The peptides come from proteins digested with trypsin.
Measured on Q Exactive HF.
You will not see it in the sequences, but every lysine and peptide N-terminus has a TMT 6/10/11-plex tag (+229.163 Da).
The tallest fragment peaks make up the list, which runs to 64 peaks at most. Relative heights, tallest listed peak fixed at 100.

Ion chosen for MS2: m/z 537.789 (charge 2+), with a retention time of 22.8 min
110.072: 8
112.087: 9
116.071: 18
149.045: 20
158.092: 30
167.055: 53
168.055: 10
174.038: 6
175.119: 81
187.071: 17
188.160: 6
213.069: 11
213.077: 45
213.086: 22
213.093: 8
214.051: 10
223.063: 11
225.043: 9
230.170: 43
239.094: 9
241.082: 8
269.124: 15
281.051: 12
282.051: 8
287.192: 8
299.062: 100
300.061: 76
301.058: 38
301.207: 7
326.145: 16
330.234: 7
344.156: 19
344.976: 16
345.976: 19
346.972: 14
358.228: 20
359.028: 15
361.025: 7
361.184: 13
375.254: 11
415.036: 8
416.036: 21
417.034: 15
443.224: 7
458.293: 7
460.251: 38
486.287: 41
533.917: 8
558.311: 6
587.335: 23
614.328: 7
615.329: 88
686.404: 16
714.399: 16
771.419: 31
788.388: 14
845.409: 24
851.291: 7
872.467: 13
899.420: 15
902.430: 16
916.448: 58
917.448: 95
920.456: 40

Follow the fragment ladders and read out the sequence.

The neutral mass calculated from the precursor m/z 537.789 and charge 2+ is 1073.563 Da.

y-ion ladder, read starting at the C-terminus, from H2O plus a proton (19.018):
y1 175.119: +156.101 = R
y ion 361.184: +186.065 = a gap that could be W, or A + D, or E + G
y ion 460.251: +99.067 = V
y ion 788.388: +328.137 = residues not identified by this step
Subtract the last y ion from the whole peptide (MH+): 286.18 = G with the terminal +229.16

b ions read from the N-terminal end; the starting point is a proton (1.007):
b1 287.192: +286.185 = G with the terminal +229.16
b2 358.228: +71.036 = A
b3 486.287: +128.059 = Q
b4 615.329: +129.042 = E
b5 714.399: +99.070 = V
b6 771.419: +57.020 = G
The whole peptide (MH+ - H2O) lies 285.14 above the last b ion, matching a gap that could be E + R, or V + W

Across the two ladders, b 771.419 to the complement of y 175.119: 129.04 = E

With a calculated mass of 1073.567 Da, GAQEVGER is the matched peptide.

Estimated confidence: almost certain
Assigned peaks:
* 175.12 = y1+ +R
* 361.18 = y3+ +GE
* 460.25 = y4+ +V
* 788.39 = y7+ +AQE
* 287.19 = b1+ +G
* 358.23 = b2+ +A
* 486.29 = b3+ +Q
* 615.33 = b4+ +E
* 714.40 = b5+ +V
* 771.42 = b6+ +G
* 158.09 = y1-NH3+
* 344.16 = y3-NH3+
* 443.22 = y4-NH3+
* 330.23 = a2+
* 458.29 = a3+
* 587.34 = a4+
* 686.40 = a5+
* 112.09 = immonium R-NH3
* 230.17 = whole tag